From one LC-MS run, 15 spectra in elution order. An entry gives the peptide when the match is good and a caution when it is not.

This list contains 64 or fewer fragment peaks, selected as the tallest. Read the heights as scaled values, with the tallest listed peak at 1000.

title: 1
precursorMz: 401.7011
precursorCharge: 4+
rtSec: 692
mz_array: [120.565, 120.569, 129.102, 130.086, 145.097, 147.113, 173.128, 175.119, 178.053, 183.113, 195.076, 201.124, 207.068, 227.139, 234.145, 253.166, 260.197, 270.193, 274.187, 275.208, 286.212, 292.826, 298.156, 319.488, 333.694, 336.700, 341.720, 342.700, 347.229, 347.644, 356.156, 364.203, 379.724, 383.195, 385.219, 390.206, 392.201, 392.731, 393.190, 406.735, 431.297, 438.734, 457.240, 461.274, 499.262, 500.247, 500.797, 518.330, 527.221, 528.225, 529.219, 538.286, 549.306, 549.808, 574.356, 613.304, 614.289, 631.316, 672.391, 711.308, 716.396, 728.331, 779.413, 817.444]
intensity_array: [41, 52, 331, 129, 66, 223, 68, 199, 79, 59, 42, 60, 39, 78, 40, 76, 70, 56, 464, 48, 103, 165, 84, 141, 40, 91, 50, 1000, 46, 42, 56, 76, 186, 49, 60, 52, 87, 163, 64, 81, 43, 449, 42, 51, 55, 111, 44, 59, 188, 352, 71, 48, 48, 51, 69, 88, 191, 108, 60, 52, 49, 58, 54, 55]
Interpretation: IRN(deam)DNNPNM(ox)SGVKK
Probability: 75%
Not ruled out: IRNDN(deam)NPNM(ox)SGVKK (20%)
Fragment annotation, assuming the first: 129.10 is y1-H2O, 130.09 is y1-NH3, 147.11 is y1, 253.17 is b2-NH3, 270.19 is b2, 275.21 is y2, 292.83 is y8(3+), 356.16 is b6-NH3(2+), 385.22 is b3, 390.21 is y7(2+), 406.74 is y8-CH4SO(2+), 431.30 is y4, 438.73 is y8(2+), 500.25 is b4, 518.33 is y5, 614.29 is b5, 711.31 is b6-NH3, 728.33 is b6, 779.41 is y7

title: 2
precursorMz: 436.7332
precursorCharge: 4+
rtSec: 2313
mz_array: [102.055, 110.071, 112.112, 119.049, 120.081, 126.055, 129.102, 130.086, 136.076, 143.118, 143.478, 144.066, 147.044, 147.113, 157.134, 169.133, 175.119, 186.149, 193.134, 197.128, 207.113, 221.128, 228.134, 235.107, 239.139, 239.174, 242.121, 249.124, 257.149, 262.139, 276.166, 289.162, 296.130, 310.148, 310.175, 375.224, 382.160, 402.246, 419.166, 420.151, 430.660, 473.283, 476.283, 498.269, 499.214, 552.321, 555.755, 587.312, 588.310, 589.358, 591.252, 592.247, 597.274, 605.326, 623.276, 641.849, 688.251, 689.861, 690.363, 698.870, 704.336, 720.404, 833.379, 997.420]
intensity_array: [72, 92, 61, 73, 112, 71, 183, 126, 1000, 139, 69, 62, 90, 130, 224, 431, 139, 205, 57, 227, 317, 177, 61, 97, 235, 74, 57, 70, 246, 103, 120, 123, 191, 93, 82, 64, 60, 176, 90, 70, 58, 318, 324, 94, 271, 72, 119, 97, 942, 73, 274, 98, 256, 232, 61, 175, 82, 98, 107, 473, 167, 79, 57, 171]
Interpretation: YALNYQRPPLH(ox)IDK
Probability: 20%
Not ruled out: YALNYQRPP(ox)LHIDK (10%); YALNYQRP(ox)PLHIDK (5%)
Fragment annotation, assuming the first: 110.07 is H immonium, 129.10 is y1-H2O, 130.09 is y1-NH3, 136.08 is Y immonium, 147.11 is y1, 207.11 is a2, 235.11 is b2, 262.14 is y2, 375.22 is y3, 641.85 is y10(2+), 689.86 is y11-H2O(2+), 690.36 is y11-H2O(2+) 13C, 698.87 is y11(2+), 720.40 is y6-H2O

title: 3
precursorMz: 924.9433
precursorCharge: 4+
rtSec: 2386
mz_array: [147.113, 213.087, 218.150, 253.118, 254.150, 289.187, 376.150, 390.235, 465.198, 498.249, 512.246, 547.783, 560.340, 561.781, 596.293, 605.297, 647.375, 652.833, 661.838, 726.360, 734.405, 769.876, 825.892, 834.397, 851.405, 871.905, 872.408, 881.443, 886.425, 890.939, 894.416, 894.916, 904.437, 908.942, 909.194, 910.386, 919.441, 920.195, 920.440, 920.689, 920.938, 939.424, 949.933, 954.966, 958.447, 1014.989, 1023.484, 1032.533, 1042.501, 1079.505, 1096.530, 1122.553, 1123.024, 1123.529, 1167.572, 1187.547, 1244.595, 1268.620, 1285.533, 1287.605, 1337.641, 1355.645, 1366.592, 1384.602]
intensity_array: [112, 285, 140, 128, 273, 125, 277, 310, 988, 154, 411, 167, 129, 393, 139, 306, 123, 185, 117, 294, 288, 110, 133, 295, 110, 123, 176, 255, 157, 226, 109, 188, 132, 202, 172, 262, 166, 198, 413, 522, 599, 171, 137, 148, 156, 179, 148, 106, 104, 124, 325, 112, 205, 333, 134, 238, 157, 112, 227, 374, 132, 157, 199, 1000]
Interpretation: GTIANDKGEHVSIESEIQSC(cam)K(cm)STASQM(ox)SSGITAAK
Probability: 75%
Fragment annotation: 147.11 is y1, 218.15 is y2, 254.15 is b3-H2O, 289.19 is y3, 390.24 is y4, 512.25 is b10(2+), 560.34 is y6, 561.78 is b11(2+), 596.29 is b12-H2O(2+), 605.30 is b12(2+), 647.38 is y7, 652.83 is b13-H2O(2+), 661.84 is b13(2+), 726.36 is b14(2+), 734.41 is y8, 769.88 is b15(2+), 825.89 is b16-NH3(2+), 834.40 is b16(2+), 881.44 is y9, 886.43 is b9, 890.94 is b17(2+), 894.92 is y17(2+), 908.94 is prec-CH4SO(4+), 909.19 is prec-CH4SO(4+) 13C, 920.44 is prec-H2O(4+), 920.69 is prec-NH3(4+), 920.94 is prec-NH3(4+) 13C, 949.93 is y18-H2O(2+), 954.97 is b18(2+), 1023.48 is b10, 1032.53 is y11-CH4SO, 1042.50 is y29(3+), 1079.51 is y11-NH3, 1096.53 is y11, 1122.55 is b11, 1123.53 is y21(2+), 1167.57 is y12, 1244.60 is y23(2+), 1268.62 is y13, 1337.64 is y25(2+), 1355.65 is y14

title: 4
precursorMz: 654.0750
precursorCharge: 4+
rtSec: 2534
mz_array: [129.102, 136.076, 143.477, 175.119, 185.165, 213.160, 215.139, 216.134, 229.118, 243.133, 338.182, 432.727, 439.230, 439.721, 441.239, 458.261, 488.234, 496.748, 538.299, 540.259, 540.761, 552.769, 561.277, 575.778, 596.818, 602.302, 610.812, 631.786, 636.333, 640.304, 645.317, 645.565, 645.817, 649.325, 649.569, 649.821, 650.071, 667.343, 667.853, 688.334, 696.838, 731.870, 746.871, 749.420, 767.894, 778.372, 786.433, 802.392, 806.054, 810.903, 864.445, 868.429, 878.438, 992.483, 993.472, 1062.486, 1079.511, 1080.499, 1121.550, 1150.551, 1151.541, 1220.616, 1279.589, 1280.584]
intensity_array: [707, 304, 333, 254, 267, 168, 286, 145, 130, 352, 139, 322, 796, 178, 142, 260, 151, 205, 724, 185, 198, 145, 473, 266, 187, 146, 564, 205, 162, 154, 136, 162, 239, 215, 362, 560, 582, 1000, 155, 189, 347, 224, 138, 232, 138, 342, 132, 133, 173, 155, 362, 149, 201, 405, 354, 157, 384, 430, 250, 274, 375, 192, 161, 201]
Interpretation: SKKYELDQEVIEASN(-nh3)TQEVTYR
Probability: 40%
Not ruled out: SKKYELDQEVIEASNTQ(-nh3)EVTYR (35%)
Fragment annotation, assuming the first: 136.08 is Y immonium, 175.12 is y1, 185.17 is internal VI-CO, 213.16 is internal VI, 215.14 is internal EL-CO, 216.13 is b2, 229.12 is internal LD, 243.13 is internal EL, 338.18 is y2, 432.73 is b7(2+), 439.23 is y3, 439.72 is y7-H2O(2+), 538.30 is y4, 552.77 is b9-NH3(2+), 561.28 is b9(2+), 602.30 is b10-NH3(2+), 610.81 is b10(2+), 631.79 is y11-H2O(2+), 636.33 is b5, 649.33 is y5-H2O, 649.57 is prec-H2O(4+), 649.82 is prec-NH3(4+), 650.07 is prec-NH3(4+) 13C, 667.34 is y5, 688.33 is y12-H2O(2+), 731.87 is b12(2+), 746.87 is y13(2+), 749.42 is b6, 778.37 is y6-NH3, 802.39 is b14-NH3(2+), 810.90 is b14(2+), 864.45 is b7, 878.44 is y7-H2O, 993.47 is y8, 1062.49 is y9-H2O, 1079.51 is b19-NH3(2+), 1080.50 is y9, 1121.55 is b9, 1151.54 is y10, 1220.62 is b10, 1280.58 is y11

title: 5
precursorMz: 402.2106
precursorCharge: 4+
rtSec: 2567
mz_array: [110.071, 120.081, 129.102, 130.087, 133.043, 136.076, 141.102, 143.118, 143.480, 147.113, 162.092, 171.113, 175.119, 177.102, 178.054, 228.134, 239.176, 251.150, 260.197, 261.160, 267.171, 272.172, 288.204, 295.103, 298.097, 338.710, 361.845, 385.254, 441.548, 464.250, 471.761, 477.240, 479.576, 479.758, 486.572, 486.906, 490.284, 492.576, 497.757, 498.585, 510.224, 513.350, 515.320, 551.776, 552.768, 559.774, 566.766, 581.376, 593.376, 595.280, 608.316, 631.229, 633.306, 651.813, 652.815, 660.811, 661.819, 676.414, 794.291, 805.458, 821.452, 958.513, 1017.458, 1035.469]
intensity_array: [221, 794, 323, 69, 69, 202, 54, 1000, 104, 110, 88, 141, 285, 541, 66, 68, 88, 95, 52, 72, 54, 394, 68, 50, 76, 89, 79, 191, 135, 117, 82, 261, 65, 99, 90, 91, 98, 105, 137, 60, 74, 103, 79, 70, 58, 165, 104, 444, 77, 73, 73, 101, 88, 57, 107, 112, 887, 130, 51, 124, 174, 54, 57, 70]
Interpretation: IGIGFC(cam)H(ox)EYKLPR
Probability: 75%
Fragment annotation: 110.07 is H immonium, 120.08 is F immonium, 133.04 is C(cam) immonium, 136.08 is Y immonium, 143.12 is a2, 171.11 is b2, 175.12 is y1, 228.13 is internal GIG, 272.17 is y2, 338.71 is y5(2+), 385.25 is y3, 441.55 is y10(3+), 479.76 is y7(2+), 513.35 is y4, 559.77 is y8(2+), 633.31 is y9(2+), 652.82 is y10-H2O(2+), 661.82 is y10(2+), 676.41 is y5, 805.46 is y6, 958.51 is y7

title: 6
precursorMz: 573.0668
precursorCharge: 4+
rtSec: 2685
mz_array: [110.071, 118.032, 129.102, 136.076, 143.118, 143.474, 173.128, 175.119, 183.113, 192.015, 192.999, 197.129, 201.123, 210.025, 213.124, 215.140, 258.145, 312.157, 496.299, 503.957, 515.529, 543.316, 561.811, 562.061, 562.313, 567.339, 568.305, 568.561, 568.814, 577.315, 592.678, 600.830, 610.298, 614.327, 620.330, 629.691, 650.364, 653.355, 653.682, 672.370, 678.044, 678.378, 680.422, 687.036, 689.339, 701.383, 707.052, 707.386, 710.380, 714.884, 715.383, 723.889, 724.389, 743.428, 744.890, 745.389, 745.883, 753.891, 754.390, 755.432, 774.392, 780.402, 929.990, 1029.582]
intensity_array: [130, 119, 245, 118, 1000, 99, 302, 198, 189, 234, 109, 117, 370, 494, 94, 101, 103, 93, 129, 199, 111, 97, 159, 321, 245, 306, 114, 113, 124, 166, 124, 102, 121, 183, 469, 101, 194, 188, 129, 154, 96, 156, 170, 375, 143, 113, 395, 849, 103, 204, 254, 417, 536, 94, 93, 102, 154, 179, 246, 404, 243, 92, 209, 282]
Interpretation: LSQEHK(cam)PLVDYNKLAHALR
Probability: 35%
Not ruled out: LSQEH(cam)KPLVDYNKLAHALR (35%); LSQE(cam)HKPLVDYNKLAHALR (15%)
Fragment annotation, assuming the first: 110.07 is H immonium, 136.08 is Y immonium, 173.13 is a2, 175.12 is y1, 183.11 is b2-H2O, 201.12 is b2, 312.16 is b3-NH3, 496.30 is y4, 503.96 is y13(3+), 543.32 is y9(2+), 567.34 is y5, 568.56 is prec-H2O(4+), 568.81 is prec-NH3(4+), 600.83 is y10(2+), 650.36 is y11(2+), 680.42 is y6, 755.43 is y13(2+), 780.40 is b6

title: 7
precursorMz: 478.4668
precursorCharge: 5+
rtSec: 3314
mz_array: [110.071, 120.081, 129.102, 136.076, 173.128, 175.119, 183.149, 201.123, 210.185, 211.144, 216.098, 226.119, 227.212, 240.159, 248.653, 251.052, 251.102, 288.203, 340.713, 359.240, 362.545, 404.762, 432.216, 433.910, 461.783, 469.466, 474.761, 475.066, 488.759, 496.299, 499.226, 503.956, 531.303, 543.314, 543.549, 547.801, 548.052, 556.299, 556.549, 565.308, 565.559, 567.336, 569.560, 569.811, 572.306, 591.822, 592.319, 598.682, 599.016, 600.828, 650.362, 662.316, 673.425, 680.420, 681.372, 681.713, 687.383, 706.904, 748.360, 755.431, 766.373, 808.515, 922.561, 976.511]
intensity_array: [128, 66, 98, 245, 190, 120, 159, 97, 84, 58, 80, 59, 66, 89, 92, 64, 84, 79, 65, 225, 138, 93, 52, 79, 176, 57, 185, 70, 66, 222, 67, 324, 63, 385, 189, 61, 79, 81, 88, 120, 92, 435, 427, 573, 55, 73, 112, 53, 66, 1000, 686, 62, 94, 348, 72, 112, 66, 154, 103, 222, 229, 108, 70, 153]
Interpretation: KLSQEHK(fo)PLVDYNKLAHALR
Probability: 40%
Not ruled out: KLS(fo)QEHKPLVDYNKLAHALR (25%); K(fo)LSQEHKPLVDYNKLAHALR (15%); (fo)-KLSQEHKPLVDYNKLAHALR (10%)
Fragment annotation, assuming the first: 110.07 is H immonium, 136.08 is Y immonium, 173.13 is internal LS-CO, 175.12 is y1, 183.15 is internal PL-CO, 201.12 is internal LS, 211.14 is internal PL, 216.10 is internal SQ, 248.65 is y4(2+), 288.20 is y2, 340.71 is y6(2+), 359.24 is y3, 362.55 is y9(3+), 404.76 is y7(2+), 433.91 is y11(3+), 461.78 is y8(2+), 475.07 is prec-NH3(5+), 496.30 is y4, 503.96 is y13(3+), 543.31 is y9(2+), 567.34 is y5, 591.82 is y10-H2O(2+), 592.32 is y10-NH3(2+), 600.83 is y10(2+), 650.36 is y11(2+), 680.42 is y6, 706.90 is y12(2+), 755.43 is y13(2+), 808.52 is y7, 922.56 is y8

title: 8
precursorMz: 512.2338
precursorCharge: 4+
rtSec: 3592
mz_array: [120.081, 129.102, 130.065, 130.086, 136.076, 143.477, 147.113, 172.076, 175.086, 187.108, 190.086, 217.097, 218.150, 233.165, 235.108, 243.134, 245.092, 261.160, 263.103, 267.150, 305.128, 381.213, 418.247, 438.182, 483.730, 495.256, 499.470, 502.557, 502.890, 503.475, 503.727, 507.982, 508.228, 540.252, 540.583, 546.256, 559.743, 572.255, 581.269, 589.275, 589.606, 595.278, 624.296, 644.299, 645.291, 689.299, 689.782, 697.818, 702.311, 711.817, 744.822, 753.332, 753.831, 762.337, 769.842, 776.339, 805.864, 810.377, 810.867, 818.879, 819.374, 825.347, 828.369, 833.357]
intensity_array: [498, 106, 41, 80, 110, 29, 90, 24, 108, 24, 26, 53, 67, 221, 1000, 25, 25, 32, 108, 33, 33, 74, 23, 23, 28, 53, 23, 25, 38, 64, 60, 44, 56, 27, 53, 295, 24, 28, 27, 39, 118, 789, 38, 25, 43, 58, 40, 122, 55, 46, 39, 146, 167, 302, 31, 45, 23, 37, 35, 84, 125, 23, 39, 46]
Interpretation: DFFIEYLKDVNENYAK, carrying a calcium ion in place of two protons (+37.947 Da) at an undetermined site
Probability: 90%
Fragment annotation: 120.08 is F immonium, 129.10 is y1-H2O, 130.09 is y1-NH3, 136.08 is Y immonium, 147.11 is y1, 218.15 is y2, 233.17 is internal FI-CO, 235.11 is a2, 243.13 is internal IE, 245.09 is b2-H2O, 261.16 is internal FI, 263.10 is b2, 381.21 is y3, 495.26 is y4, 507.98 is prec-NH3(4+), 508.23 is prec-NH3(4+) 13C, 546.26 is y13(3+), 559.74 is y9(2+), 595.28 is y14(3+), 624.30 is y5, 644.30 is y15(3+), 689.30 is y11-NH3(2+), 697.82 is y11(2+), 711.82 is b11(2+), 753.33 is y12-H2O(2+), 753.83 is y12-NH3(2+), 762.34 is y12(2+), 776.34 is b12(2+), 818.88 is y13(2+), 819.37 is y13(2+) 13C, 833.36 is b13(2+)

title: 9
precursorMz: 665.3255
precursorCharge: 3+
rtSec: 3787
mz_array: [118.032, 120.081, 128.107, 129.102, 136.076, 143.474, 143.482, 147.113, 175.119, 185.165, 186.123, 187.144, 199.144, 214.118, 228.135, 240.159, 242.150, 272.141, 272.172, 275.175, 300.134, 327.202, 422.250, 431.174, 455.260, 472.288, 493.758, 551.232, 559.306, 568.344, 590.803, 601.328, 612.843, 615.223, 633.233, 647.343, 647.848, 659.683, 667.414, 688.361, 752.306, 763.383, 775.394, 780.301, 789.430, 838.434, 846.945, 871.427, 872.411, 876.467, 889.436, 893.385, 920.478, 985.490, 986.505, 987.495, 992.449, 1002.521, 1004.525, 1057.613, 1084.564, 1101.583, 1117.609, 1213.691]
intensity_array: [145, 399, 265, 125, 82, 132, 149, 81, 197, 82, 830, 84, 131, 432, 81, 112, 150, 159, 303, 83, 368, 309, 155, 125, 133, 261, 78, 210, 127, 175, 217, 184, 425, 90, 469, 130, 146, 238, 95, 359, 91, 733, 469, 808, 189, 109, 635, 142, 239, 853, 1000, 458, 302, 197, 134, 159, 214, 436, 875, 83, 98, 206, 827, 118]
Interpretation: (+26)-SWMSDFIVLNSSESLPR
Probability: 80%
Fragment annotation: 120.08 is F immonium, 175.12 is y1, 228.14 is y4-NH3(2+), 272.14 is a2, 272.17 is y2, 300.13 is b2, 327.20 is internal VLN, 431.17 is b3, 455.26 is y4-NH3, 472.29 is y4, 601.33 is y5, 615.22 is b5-H2O, 633.23 is b5, 688.36 is y6, 752.31 is a6, 775.39 is y7, 780.30 is b6, 871.43 is y8-H2O, 872.41 is y8-NH3, 889.44 is y8, 893.39 is b7, 985.49 is y9-NH3, 992.45 is b8, 1002.52 is y9, 1084.56 is y10-NH3, 1101.58 is y10

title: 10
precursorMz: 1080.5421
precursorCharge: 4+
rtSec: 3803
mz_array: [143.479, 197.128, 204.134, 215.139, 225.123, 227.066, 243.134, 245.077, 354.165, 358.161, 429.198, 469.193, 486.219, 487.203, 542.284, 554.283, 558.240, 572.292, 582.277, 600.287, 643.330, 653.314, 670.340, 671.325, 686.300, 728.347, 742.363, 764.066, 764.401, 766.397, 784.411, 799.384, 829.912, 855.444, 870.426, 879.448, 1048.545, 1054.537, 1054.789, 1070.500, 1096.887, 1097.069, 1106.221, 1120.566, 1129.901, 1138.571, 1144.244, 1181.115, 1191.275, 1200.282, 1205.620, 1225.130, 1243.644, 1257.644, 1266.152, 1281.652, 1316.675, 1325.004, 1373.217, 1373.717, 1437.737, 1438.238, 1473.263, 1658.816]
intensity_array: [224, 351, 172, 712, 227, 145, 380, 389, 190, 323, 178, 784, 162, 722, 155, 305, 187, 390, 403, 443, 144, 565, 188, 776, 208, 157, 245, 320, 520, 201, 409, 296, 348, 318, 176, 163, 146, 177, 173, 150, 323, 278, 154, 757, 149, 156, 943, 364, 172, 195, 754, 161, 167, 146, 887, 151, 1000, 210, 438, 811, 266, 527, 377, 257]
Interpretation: no reliable match

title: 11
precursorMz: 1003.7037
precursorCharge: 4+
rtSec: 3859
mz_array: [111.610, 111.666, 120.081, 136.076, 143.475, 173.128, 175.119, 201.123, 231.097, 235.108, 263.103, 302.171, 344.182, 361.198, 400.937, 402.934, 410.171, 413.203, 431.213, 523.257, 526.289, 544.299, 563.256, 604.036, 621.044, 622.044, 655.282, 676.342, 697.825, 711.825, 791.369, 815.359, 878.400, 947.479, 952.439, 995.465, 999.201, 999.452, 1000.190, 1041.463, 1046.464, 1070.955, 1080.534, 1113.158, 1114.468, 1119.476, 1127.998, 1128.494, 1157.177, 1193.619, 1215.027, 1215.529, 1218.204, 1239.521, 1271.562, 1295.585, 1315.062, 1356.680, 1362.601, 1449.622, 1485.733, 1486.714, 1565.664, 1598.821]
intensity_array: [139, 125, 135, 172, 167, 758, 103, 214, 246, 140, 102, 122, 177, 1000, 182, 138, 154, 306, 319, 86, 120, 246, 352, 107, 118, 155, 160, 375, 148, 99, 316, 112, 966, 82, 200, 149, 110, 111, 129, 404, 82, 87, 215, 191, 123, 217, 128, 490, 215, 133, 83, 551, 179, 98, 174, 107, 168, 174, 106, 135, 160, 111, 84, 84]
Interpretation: SITEIIAEADNNIPSEQIDKDIDSFSSYSDISDWR and a calcium ion in place of two protons (+37.947 Da), position not fixed by the fragments
Probability: 40%
Fragment annotation: 120.08 is F immonium, 136.08 is Y immonium, 173.13 is a2, 175.12 is y1, 201.12 is b2, 231.10 is internal TE, 235.11 is internal SF, 302.17 is b3, 344.18 is internal ITE, 361.20 is y2, 413.20 is b4-H2O, 431.21 is b4, 526.29 is b5-H2O, 544.30 is b5, 563.26 is y4, 676.34 is y5, 791.37 is y6, 878.40 is y7, 999.20 is prec-H2O(4+), 999.45 is prec-NH3(4+), 1041.46 is y8, 1128.49 is y9, 1215.53 is y10, 1295.59 is y22(2+), 1362.60 is y11, 1449.62 is y12

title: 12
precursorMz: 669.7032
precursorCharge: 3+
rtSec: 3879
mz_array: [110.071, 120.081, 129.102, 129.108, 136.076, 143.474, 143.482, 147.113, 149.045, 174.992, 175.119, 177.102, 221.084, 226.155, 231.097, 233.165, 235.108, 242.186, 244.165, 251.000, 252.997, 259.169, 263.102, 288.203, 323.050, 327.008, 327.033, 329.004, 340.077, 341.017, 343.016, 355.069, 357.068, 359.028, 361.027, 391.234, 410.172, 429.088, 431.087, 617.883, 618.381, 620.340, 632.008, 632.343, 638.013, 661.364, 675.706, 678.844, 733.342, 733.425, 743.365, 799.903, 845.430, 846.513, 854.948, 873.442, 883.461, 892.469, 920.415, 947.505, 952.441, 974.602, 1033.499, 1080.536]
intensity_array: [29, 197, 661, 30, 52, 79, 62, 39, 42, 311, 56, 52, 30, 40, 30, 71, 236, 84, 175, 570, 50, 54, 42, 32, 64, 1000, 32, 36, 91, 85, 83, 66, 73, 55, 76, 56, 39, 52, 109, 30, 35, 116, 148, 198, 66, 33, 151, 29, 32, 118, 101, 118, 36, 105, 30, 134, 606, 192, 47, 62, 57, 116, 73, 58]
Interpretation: IKGFD(-h2o)DDFIKLLTQFPK
Probability: 30%
Not ruled out: IKGFDD(-h2o)DFIKLLTQFPK (30%); IKGFDDD(-h2o)FIKLLTQFPK (30%)
Fragment annotation, assuming the first: 120.08 is F immonium, 129.10 is y1-H2O, 147.11 is y1, 226.16 is y2-H2O, 242.19 is b2, 244.17 is y2, 391.23 is y3, 617.88 is y10(2+), 618.38 is y10(2+) 13C, 620.34 is y5, 632.01 is y16(3+), 632.34 is y16(3+) 13C, 733.43 is y6, 846.51 is y7, 854.95 is y14(2+), 883.46 is y15(2+), 920.42 is b8, 947.51 is y16(2+), 974.60 is y8, 1033.50 is b9

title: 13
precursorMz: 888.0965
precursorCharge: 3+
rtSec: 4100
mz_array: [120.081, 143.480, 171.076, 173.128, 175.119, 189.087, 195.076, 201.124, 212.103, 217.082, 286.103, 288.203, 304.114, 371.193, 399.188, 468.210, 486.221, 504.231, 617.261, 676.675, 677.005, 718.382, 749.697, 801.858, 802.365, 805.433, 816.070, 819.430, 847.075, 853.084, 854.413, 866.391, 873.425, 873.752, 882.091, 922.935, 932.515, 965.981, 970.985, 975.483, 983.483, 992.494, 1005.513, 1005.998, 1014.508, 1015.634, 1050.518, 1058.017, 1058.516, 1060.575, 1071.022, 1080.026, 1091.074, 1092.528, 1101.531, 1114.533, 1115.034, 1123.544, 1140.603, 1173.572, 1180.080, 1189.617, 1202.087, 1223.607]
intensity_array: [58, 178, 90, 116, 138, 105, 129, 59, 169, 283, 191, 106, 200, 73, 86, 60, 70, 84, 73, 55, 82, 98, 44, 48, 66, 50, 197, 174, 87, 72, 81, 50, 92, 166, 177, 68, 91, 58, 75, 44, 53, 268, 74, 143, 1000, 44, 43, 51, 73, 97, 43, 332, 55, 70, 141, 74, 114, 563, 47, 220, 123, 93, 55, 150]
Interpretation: TDSLSMPSIQYVLEQLTSNQTLR with a calcium ion in place of two protons (+37.947 Da); the site is not settled
Probability: 90%
Fragment annotation: 173.13 is internal SL-CO, 175.12 is y1, 189.09 is a2, 201.12 is internal SL, 217.08 is b2, 286.10 is b3-H2O, 288.20 is y2, 304.11 is b3, 399.19 is b4-H2O, 486.22 is b5-H2O, 504.23 is b5, 617.26 is b6-H2O, 718.38 is y6, 816.07 is y21(3+), 819.43 is y7, 854.41 is y22(3+), 882.09 is prec-H2O(3+), 932.52 is y8, 965.98 is y16(2+), 1006.00 is y17-NH3(2+), 1014.51 is y17(2+), 1060.58 is y9, 1071.02 is y18-H2O(2+), 1080.03 is y18(2+), 1114.53 is y19-H2O(2+), 1115.03 is y19-NH3(2+), 1123.54 is y19(2+), 1180.08 is y20(2+), 1223.61 is y21(2+)

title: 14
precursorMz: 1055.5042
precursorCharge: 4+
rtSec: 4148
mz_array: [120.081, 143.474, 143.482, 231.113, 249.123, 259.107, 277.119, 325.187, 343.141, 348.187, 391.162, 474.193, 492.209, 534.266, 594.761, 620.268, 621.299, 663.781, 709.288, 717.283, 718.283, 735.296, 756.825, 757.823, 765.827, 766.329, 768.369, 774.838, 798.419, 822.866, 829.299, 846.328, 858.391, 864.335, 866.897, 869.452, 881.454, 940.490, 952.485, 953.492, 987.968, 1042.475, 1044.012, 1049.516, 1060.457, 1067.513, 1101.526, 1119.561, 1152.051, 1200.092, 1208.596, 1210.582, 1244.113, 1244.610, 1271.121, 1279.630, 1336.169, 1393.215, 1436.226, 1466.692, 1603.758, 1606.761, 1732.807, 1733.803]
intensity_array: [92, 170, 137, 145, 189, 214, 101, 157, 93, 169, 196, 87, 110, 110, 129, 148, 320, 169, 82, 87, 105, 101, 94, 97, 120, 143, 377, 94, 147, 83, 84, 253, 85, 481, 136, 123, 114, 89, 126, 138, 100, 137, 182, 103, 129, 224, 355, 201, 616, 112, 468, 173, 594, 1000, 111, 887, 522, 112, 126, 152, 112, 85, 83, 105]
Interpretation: (ac)-SFNTQDEPVQC(cam)SLIAALTDIQIEHGDQVDALFSWNSK
Probability: 90%
Modifications: acetylation on the N-terminus and carbamidomethylation on C11; Chemical formula: C184H280N48O64S; Theoretical neutral mass: 4217.9852 Da; Precursor error: +0.6 ppm; Intensity explained: 75%; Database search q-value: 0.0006
Fragment annotation: 120.08 is F immonium, 249.12 is a2, 259.11 is b2-H2O, 277.12 is b2, 325.19 is internal PVQ, 348.19 is y3, 391.16 is b3, 474.19 is b4-H2O, 492.21 is b4, 534.27 is y4, 620.27 is b5, 621.30 is y5, 717.28 is b6-H2O, 735.30 is b6, 768.37 is y6, 846.33 is b7-H2O, 858.39 is y15-NH3(2+), 864.34 is b7, 866.90 is y15(2+), 881.45 is y7, 952.49 is y8, 953.49 is y8 13C, 1044.01 is y18(2+), 1049.52 is y9-H2O, 1060.46 is b9, 1067.51 is y9, 1101.53 is y19(2+), 1152.05 is y20(2+), 1200.09 is y21-NH3(2+), 1208.60 is y21(2+), 1244.11 is y22(2+), 1244.61 is y22(2+) 13C, 1271.12 is y23-NH3(2+), 1279.63 is y23(2+), 1336.17 is y24(2+), 1436.23 is y26(2+), 1466.69 is y13, 1603.76 is y14

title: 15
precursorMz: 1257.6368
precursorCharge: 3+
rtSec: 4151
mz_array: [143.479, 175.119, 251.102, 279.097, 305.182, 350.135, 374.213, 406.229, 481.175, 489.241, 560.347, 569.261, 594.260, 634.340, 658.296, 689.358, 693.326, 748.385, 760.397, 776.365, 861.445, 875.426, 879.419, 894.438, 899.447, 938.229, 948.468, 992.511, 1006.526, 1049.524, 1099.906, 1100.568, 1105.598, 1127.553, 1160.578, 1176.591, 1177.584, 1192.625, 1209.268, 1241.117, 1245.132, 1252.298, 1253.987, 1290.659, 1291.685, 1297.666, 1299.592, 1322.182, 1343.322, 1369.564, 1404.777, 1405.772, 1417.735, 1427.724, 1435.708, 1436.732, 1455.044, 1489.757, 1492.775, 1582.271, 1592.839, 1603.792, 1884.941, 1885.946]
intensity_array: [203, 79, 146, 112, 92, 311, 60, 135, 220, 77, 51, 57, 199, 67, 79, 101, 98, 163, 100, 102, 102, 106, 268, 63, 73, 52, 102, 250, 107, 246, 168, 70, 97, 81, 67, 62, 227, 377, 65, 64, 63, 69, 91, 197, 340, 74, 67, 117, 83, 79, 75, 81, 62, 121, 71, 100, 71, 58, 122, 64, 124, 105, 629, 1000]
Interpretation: SEADALAQLEVGEDVKGIDIINAQLQTSTASIDAQR selected as M+1
Probability: 65%
Not ruled out: SEADALAQLEVGEDVKGIDIIN(deam)AQLQTSTASIDAQR (10%); SEADALAQ(deam)LEVGEDVKGIDIINAQLQTSTASIDAQR (5%)
Fragment annotation, assuming the first: 175.12 is y1, 374.21 is y3, 489.24 is y4, 569.26 is b6-H2O, 658.30 is b7, 689.36 is y6, 760.40 is y7, 861.45 is y8, 899.45 is b9, 948.47 is y9, 1049.52 is y10, 1127.55 is b11, 1176.59 is b23(2+), 1177.58 is y11, 1290.66 is y12, 1322.18 is y25(2+), 1427.72 is y27-NH3(2+), 1489.76 is y14, 1492.78 is y28(2+), 1603.79 is y15

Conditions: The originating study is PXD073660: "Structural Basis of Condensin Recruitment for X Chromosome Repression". Source species: Caenorhabditis elegans. Experimental condition: treatment: BS3 cross-linking; dose: 0.5 mM BS3; extract: in-gel trypsin digest of cross-linked bands. Digestion: trypsin. Data acquired on Orbitrap Ascend.